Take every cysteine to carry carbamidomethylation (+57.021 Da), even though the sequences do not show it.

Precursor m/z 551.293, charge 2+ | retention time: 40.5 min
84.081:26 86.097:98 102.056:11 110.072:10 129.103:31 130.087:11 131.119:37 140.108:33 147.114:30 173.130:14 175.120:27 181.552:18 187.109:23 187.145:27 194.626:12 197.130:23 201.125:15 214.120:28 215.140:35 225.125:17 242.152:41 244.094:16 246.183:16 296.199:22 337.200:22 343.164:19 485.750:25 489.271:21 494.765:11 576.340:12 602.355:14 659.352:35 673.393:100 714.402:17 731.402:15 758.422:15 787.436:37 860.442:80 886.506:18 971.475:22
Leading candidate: LQEEINEVK
Reliability: 0.99
Modified residues: none
Chemical formula: C47H80N12O18
Explained intensity: 44%
Bonds covered: 6 of 8
Fragment ions: immonium K-NH3 = 84.081; immonium L/I = 86.097; immonium E = 102.056; y1-H2O = 129.103; y1-NH3 = 130.087; y1 = 147.114; b2-NH3 = 225.125; b2 = 242.152; y2 = 246.183; internal NEV = 343.164; y8-H2O++ = 485.750; y4 = 489.271; y5 = 602.355; y6 = 731.402; y7 = 860.442; y8-NH3 = 971.475

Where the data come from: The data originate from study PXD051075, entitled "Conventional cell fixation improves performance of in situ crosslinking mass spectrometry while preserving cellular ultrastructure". The study covers Escherichia coli and Homo sapiens. Experimental condition: strain: A549; material: cells; treatment: 4% formaldehyde fixation; dose: 1 mM labeling reagent; time: 30 min labeling; medium: Ham's F-12K with 10% FBS. Digestion was done with trypsin. How were the spectra acquired? On Orbitrap Eclipse, using HCD.